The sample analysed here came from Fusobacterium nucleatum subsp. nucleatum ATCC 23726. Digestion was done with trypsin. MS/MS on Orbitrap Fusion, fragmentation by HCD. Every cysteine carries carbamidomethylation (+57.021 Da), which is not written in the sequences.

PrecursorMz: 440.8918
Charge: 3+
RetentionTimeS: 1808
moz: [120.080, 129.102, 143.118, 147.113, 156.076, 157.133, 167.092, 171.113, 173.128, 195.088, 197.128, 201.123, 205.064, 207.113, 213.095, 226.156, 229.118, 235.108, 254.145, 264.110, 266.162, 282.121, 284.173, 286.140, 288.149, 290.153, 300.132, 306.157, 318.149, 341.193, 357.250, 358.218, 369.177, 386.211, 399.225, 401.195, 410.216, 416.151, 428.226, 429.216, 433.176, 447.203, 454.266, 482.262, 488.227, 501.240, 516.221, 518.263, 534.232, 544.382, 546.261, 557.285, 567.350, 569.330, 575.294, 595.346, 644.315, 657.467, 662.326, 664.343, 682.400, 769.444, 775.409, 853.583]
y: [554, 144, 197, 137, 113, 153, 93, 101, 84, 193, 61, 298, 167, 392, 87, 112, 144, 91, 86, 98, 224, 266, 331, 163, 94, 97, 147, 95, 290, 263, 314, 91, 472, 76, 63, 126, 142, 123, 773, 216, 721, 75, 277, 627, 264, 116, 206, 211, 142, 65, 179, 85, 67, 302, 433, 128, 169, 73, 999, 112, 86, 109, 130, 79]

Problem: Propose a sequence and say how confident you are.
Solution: M[Oxidation]GIDLLSFSGHK
P(correct): 99%

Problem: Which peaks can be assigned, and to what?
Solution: 120.080 = immonium F | 129.102 = y(1)-H2O | 143.118 = internal GI-CO | 147.113 = y(1) | 167.092 = internal GH-CO | 171.113 = internal GI | 173.128 = internal LS-CO | 195.088 = internal GH | 201.123 = internal LS | 205.064 = b(2) | 207.113 = internal SF-CO | 229.118 = internal ID | 235.108 = internal SF | 264.110 = internal SGH-H2O | 266.162 = y(2)-H2O | 282.121 = internal SGH | 284.173 = y(2) | 286.140 = internal GID | 288.149 = y(5)++ | 290.153 = a(3) | 318.149 = b(3) | 341.193 = y(3) | 369.177 = b(4)-CH4SO | 399.225 = internal GIDL | 410.216 = y(4)-H2O | 428.226 = y(4) | 433.176 = b(4) | 482.262 = b(5)-CH4SO | 518.263 = a(5) | 546.261 = b(5) | 557.285 = y(5)-H2O | 575.294 = y(5) | 595.346 = b(6)-CH4SO | 644.315 = y(6)-H2O | 662.326 = y(6) | 775.409 = y(7)

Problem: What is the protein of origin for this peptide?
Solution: Cysteine desulfurase (nifS, D5RE20), residues 190 to 201.

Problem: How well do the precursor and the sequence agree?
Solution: The calculated value is m/z 440.8921, and the resulting error is -0.6 ppm.